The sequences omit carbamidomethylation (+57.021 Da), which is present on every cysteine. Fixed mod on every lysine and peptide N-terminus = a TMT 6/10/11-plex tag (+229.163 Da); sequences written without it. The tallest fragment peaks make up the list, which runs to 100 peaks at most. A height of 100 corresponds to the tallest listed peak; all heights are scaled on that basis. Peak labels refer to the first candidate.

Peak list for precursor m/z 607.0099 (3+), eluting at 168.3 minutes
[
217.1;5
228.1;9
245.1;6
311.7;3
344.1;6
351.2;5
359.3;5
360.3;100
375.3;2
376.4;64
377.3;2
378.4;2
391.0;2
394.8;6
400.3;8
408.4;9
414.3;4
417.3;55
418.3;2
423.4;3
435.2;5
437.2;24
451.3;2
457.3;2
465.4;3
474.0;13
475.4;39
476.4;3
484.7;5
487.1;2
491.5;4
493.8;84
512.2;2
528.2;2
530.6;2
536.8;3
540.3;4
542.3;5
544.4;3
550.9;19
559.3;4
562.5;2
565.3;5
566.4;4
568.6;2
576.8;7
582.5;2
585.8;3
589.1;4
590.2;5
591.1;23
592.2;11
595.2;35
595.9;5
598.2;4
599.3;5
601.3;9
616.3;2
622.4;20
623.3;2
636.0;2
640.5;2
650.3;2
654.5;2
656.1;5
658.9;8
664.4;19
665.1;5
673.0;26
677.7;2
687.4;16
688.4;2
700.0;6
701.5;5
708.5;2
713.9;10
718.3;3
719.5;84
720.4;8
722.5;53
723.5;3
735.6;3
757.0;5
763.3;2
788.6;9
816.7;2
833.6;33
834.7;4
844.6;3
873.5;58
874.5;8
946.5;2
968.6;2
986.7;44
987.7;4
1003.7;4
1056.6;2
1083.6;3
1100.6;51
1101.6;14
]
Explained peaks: 376.4: y(1), 475.4: y(2), 622.4: y(3), 719.5: y(4), 360.3: y(4) 2+, 833.6: y(5), 417.3: y(5) 2+, 474.0: y(6) 2+, 687.4: b(4), 873.5: b(5), 437.2: b(5) 2+, 986.7: b(6), 493.8: b(6) 2+, 1100.6: b(7), 550.9: b(7) 2+, 673.0: b(9) 2+, 722.5: b(10) 2+, 359.3: y(1)-NH3, 701.5: y(4)-H2O, 1083.6: b(7)-NH3, 601.3: parent-H2O 3+, 377.3: y(1) isotope, 476.4: y(2) isotope, 623.3: y(3) isotope, 688.4: b(4) isotope, 720.4: y(4) isotope, 834.7: y(5) isotope, 874.5: b(5) isotope, 987.7: b(6) isotope, 1101.6: b(7) isotope
First choice: QEEAWINPFVK (99%)
Molecular formula: C80[13C]8H133N17[15N]2O22; Calculated mass: 1818.0082 Da; Matched intensity: 72%; Bonds covered: 7 of 10; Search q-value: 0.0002; Protein: Trinucleotide repeat-containing gene 6A protein (TNRC6A, Q8NDV7); Location: 1196-1206; Taxon: Homo sapiens

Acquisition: The origin of the sample is Homo sapiens. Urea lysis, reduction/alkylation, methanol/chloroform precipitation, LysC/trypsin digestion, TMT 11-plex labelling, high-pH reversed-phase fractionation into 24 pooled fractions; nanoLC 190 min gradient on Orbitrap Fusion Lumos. The sample: run type: fraction series; strain: Jurkat; material: cells; health: T-cell acute lymphoblastic leukemia cell line; time: 4 hours; tmt channels: vehicle (DMSO) x3, ALV1 1 µM, ALV2 1 µM; fraction: 17. Digested with trypsin. Note that the data were acquired on Orbitrap Fusion Lumos with CID fragmentation. The fragment scans are low resolution (about ±0.5 m/z).